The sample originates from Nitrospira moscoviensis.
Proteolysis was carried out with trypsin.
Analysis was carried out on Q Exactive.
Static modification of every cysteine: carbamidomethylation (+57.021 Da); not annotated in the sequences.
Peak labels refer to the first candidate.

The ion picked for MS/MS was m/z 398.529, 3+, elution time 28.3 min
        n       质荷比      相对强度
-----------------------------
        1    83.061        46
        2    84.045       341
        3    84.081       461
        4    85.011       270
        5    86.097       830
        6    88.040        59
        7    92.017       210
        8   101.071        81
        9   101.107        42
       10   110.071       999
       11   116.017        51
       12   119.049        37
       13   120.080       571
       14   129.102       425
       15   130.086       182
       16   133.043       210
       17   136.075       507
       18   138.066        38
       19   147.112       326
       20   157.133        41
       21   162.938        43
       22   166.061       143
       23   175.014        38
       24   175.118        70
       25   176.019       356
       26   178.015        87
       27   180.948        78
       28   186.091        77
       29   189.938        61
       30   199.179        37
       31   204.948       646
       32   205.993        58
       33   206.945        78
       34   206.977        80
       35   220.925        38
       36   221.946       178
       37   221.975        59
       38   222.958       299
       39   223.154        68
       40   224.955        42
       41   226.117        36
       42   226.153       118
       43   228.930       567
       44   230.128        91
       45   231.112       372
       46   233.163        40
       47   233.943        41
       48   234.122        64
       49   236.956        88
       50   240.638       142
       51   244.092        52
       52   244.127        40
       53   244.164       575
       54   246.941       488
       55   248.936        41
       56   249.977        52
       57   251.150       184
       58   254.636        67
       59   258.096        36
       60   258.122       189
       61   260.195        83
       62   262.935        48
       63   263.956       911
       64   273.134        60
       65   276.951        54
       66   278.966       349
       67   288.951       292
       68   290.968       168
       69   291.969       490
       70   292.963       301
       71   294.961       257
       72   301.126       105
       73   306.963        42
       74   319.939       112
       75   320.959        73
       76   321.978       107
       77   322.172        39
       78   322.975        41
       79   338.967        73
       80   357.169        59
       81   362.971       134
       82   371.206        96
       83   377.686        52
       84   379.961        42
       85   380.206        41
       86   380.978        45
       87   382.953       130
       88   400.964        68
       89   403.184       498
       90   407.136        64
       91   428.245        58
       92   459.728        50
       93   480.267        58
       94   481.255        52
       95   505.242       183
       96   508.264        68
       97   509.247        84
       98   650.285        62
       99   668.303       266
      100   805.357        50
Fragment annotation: 147.112 = y1 +K; 244.164 = y2 +P; 505.242 = y4 +TC; 668.303 = y5 +Y; 805.357 = y6 +H; 403.184 = y6++; 459.728 = y7++ +I; 129.102 = y1-H2O; 130.086 = y1-NH3; 226.153 = y2-H2O; 258.122 = b2-H2O; 371.206 = b3-H2O; 508.264 = b4-H2O; 509.247 = b4-NH3; 254.636 = b4-H2O++; 101.071 = a1; 84.045 = imm Q-NH3; 84.081 = imm K-NH3; 86.097 = imm L/I; 101.107 = imm K; 110.071 = imm H; 120.080 = imm F; 133.043 = imm C(cam); 136.075 = imm Y
Candidates, best first: {"QFIHYTCPK": "very high"}
PTMs: only the fixed ones
Matched intensity: 42%
Bond coverage: 6 of 8
Source protein: Uncharacterized protein (NITMOv2_0589, A0A0K2G7W9)
Species: Nitrospira moscoviensis
Precursor neutral mass: 1192.565 Da
Order taken from the database: Q1-F2, T6-C7